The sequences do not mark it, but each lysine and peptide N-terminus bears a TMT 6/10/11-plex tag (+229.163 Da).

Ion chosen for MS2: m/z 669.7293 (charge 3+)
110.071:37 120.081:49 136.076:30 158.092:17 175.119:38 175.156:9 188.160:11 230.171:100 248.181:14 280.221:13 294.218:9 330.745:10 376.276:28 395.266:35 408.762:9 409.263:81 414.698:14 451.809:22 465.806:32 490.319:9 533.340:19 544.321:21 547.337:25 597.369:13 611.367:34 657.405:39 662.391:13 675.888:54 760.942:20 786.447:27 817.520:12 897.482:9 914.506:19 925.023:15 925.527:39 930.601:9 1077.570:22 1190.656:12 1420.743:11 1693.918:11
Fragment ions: 136.08 (imm. Y), 158.09 (y1-NH3), 175.12 (y1), 230.17 (intact tag), 294.22 (b1²⁺), 409.26 (b3²⁺), 465.81 (b4²⁺), 544.32 (y5), 547.34 (b5²⁺), 611.37 (b6²⁺), 657.41 (y6), 675.89 (b7²⁺), 760.94 (b9²⁺), 786.45 (y7), 817.52 (b3), 897.48 (y8-NH3), 914.51 (y8), 930.60 (b4), 1077.57 (y9), 1190.66 (y10), 1420.74 (y12)
Likeliest peptide: KTELYQELGLQAR
ID confidence: 99%
Next best: -
Explained intensity: 63% | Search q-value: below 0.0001 | Organism: Homo sapiens | Neutral mass: 2006.166 Da | Stretches of unproven order: T2-E3, L10-A12

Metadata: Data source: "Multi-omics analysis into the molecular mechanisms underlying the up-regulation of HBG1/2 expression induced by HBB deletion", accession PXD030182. Taxonomy: Homo sapiens. The sample: strain: HUDEP2; material: cells; mixed conditions: wild type and HBB knockout. Enzymatic digestion was performed using trypsin. MS2 spectra: HCD, acquired on LTQ Orbitrap.